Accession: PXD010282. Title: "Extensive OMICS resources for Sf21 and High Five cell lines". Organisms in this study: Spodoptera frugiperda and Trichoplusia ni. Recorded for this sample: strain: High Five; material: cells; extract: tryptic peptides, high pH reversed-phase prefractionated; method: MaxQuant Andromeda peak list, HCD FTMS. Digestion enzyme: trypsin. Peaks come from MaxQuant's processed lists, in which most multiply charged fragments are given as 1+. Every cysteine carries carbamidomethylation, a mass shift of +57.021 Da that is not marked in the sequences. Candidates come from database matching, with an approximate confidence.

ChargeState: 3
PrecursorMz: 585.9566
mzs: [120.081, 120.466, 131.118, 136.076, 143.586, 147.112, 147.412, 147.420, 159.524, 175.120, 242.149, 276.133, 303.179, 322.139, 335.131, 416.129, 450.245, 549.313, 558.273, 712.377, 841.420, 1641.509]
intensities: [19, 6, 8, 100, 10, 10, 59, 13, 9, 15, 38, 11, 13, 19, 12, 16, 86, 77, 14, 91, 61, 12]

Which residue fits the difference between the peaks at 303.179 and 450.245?
The interval measures 147.066 and matches phenylalanine (F), residue mass 147.068.

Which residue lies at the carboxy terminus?
R (arginine).

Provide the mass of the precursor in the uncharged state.
Applying (m/z − 1.00728) × 3 yields 1754.848 Da.

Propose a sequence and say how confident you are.
LQTLNDTEEYVFQR, 99%

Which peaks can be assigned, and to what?
136.076 is imm(Y), 712.377 is y(5), 450.245 is y(3), 549.313 is y(4), 841.420 is y(6), 242.149 is b(2), 120.081 is imm(F), 175.120 is y(1), 303.179 is y(2), 276.133 is internal FQ

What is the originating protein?
Ultraviolet-B receptor UVR8 (LOC113493236, A0A7E5VF14, Trichoplusia ni), residues 66 to 79.

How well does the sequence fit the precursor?
Calc. m/z 585.9565, error +0.3 ppm.